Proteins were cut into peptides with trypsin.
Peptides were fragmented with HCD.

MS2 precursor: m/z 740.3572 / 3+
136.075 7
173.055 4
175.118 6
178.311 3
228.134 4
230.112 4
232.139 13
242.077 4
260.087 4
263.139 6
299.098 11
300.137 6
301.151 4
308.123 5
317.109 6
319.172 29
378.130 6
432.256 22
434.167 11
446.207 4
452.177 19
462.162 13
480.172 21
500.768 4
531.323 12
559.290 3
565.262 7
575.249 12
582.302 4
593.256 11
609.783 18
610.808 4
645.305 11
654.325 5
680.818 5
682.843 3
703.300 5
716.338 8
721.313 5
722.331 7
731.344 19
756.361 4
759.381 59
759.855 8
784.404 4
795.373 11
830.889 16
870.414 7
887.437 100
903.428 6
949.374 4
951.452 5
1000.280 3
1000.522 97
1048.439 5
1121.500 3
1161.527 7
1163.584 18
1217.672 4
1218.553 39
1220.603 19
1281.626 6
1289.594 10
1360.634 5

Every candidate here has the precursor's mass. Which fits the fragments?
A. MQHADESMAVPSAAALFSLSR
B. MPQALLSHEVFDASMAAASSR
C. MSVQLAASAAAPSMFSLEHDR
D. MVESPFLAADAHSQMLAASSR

Choose C, MSVQLAASAAAPSMFSLEHDR.

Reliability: firm, 99%
Peaks accounted for:
175.118: y1
230.112: internal AAS
300.137: b3-H2O
301.151: internal AASA
446.207: b4
559.290: b5
609.783: y10 2+
645.305: y11 2+
680.818: y12 2+
716.338: y13 2+
756.361: y6
759.855: y14 2+
795.373: y15 2+
830.889: y16 2+
887.437: y17 2+
903.428: y7
951.452: y18 2+
1121.500: y9
1218.553: y10
1289.594: y11
1360.634: y12
Probable co-eluting peptide: DGSGYLQC[+125.0477]VLSGR (2+), giving b2 173.055, y2 232.139, b3 260.087, b4 317.109, y3 319.172, y4 432.256, b5 480.172, y5 531.323, b6 593.256, b7 721.313, y6 759.381, b8 949.374, y8 1000.522, b9 1048.439, b10 1161.527, y9 1163.584, y10 1220.603